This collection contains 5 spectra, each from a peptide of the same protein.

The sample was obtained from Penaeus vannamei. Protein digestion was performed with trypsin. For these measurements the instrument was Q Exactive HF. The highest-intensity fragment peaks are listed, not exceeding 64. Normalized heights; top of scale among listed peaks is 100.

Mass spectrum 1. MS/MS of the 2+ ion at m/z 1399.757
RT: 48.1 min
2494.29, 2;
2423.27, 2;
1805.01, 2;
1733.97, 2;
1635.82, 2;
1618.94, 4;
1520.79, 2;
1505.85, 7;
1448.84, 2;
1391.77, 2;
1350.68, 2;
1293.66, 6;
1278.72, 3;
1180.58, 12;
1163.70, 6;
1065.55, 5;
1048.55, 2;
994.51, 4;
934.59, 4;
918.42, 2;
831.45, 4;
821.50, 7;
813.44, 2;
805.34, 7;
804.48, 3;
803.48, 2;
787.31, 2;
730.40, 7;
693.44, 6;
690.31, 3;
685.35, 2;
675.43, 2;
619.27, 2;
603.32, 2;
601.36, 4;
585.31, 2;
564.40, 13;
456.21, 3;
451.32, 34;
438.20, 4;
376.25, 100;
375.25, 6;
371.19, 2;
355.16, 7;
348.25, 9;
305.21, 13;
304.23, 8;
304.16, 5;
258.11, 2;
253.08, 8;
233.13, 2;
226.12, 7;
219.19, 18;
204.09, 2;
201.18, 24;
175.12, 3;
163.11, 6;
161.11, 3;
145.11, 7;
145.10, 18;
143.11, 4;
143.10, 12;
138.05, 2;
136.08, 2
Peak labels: 136.08: Y immonium, 226.12: PQ internal, 258.11: QE internal, 348.25: a1, 355.16: PQE internal, 371.19: IQE internal, 376.25: b1, 451.32: y1, 456.21: PQET internal, 564.40: y2, 601.36: b3, 619.27: PQETY internal, 675.43: y3-H2O, 690.31: PQETYA internal, 693.44: y3, 730.40: b4, 803.48: y4-H2O, 804.48: y4-NH3, 813.44: b5-H2O, 821.50: y4, 831.45: b5, 934.59: y5, 994.51: b6, 1065.55: b7, 1163.70: y7, 1180.58: b8, 1278.72: y8, 1293.66: b9, 1350.68: b10, 1448.84: y10, 1505.85: y11, 1520.79: b12, 1618.94: y12, 1635.82: b13, 1733.97: y13, 1805.01: y14, 2423.27: y19
Proposed peptide: (+304.21)-APQETYADIGGLDTQIQEIK(+304.21) (prob. 0.99)

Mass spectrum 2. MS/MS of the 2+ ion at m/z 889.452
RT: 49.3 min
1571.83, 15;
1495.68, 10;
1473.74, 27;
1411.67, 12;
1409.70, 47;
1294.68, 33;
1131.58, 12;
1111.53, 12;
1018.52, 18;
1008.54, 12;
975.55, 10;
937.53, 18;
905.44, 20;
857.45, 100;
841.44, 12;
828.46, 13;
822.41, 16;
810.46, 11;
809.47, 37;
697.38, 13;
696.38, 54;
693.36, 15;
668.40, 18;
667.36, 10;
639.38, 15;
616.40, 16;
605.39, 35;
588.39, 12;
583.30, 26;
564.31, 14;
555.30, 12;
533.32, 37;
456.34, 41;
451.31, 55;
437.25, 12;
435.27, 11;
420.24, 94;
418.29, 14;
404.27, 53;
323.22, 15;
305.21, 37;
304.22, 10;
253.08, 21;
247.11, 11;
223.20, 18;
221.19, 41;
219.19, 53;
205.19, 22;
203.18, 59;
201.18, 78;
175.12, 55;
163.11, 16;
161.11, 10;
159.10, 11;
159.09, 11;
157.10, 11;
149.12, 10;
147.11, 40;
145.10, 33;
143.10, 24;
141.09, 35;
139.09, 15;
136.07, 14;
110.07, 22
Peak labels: 136.07: Y immonium, 175.12: y1, 420.24: b1, 435.27: y3, 555.30: a2, 564.31: y4, 583.30: b2, 668.40: a3, 693.36: y5, 696.38: b3, 809.47: b4, 822.41: y6, 857.45: precursor-CH4SO^2+, 1018.52: y8-CH4SO
Proposed peptide: (+304.21)-DYLLM(+15.99)EEEFIR (prob. 0.99)

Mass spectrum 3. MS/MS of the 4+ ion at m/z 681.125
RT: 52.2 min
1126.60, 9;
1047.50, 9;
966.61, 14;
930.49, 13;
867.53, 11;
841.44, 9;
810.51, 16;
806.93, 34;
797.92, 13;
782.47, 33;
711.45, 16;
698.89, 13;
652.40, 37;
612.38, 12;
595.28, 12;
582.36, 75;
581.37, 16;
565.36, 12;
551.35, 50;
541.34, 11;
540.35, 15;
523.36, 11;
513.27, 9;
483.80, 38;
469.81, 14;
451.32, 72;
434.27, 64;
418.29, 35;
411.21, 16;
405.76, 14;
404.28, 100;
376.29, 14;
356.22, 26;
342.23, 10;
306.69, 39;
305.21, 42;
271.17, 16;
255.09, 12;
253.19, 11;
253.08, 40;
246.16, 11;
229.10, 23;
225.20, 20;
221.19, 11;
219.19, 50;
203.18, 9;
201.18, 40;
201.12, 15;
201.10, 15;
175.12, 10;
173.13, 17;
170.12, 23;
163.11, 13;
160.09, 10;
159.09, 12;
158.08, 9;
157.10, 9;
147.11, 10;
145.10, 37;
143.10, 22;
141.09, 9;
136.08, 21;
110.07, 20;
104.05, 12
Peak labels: 104.05: M immonium, 110.07: H immonium, 157.10: VG internal, 173.13: LS-CO internal, 201.10: PM-CO internal, 201.12: LS internal, 229.10: PM internal, 271.17: b2^2+, 306.69: b3^2+, 356.22: b4^2+, 376.29: a1, 404.28: b1, 405.76: b5^2+, 434.27: b6^2+, 451.32: y1, 483.80: b7^2+, 540.35: b8^2+, 541.34: b2, 582.36: y2, 612.38: b3, 698.89: b11^2+, 711.45: b4, 782.47: y4, 797.92: b13-H2O^2+, 806.93: b13^2+, 810.51: b5, 867.53: b6, 966.61: b7
Proposed peptide: (+304.21)-VHAVVGVLSDDTDPMVTVMK(+304.21) (prob. 0.99)

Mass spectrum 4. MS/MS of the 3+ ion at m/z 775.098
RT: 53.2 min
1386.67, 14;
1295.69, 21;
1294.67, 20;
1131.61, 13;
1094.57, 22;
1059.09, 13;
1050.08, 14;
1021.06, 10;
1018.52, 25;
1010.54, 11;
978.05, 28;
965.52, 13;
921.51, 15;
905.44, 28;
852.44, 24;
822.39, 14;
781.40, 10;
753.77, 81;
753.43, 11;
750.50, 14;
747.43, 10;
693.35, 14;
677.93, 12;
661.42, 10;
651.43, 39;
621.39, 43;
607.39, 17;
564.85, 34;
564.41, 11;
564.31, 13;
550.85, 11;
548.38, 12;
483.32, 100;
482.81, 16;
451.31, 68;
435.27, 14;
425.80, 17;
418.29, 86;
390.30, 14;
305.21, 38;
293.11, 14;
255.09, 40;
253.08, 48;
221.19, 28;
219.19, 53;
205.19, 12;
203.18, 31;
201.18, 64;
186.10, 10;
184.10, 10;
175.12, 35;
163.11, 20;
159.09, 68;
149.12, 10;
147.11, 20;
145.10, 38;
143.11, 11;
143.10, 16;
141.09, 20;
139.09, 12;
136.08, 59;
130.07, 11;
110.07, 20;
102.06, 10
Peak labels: 102.06: E immonium, 136.08: Y immonium, 175.12: y1, 390.30: a1, 418.29: b1, 425.80: b2^2+, 435.27: y3, 483.32: b3^2+, 564.31: y4, 564.85: b4^2+, 621.39: b5^2+, 677.93: b6^2+, 693.35: y5, 753.77: precursor-CH4SO^3+, 822.39: y6, 905.44: y7-CH4SO, 1294.67: y10-CH4SO
Proposed peptide: (+304.21)-IK(+304.21)DYLLM(+15.99)EEEFIR (prob. 0.99)

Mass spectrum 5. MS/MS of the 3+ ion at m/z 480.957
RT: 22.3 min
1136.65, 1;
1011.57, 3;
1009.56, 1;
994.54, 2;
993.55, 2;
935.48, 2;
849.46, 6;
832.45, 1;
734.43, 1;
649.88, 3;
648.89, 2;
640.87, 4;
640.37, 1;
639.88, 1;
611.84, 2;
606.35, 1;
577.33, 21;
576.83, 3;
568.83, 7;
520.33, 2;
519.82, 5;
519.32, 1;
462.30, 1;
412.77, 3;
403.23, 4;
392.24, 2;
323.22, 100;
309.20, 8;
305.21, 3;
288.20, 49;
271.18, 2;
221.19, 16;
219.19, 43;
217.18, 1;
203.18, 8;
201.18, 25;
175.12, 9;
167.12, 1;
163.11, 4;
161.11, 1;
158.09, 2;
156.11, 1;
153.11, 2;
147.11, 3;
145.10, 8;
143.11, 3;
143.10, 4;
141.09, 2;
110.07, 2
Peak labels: 158.09: y1-NH3, 175.12: y1, 271.18: y2-NH3, 288.20: y2, 305.21: intact tag, 392.24: b1, 403.23: y3, 412.77: b2^2+, 462.30: b3^2+, 519.82: b4^2+, 568.83: b5-NH3^2+, 577.33: b5^2+, 1136.65: b5-NH3
Proposed peptide: (+304.21)-SK(+304.21)VDDLR (prob. 0.99)

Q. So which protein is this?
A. 26S protease regulatory subunit 4 (C7M84_023157, A0A3R7NCQ6).

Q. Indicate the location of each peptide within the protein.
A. IKDYLLMEEEFIR (29-41), DYLLMEEEFIR (31-41), SKVDDLR (58-64), VHAVVGVLSDDTDPMVTVMK (117-136), APQETYADIGGLDTQIQEIK (140-159).

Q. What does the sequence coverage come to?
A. The peptides include 60 of the 905 residues of the protein (7%).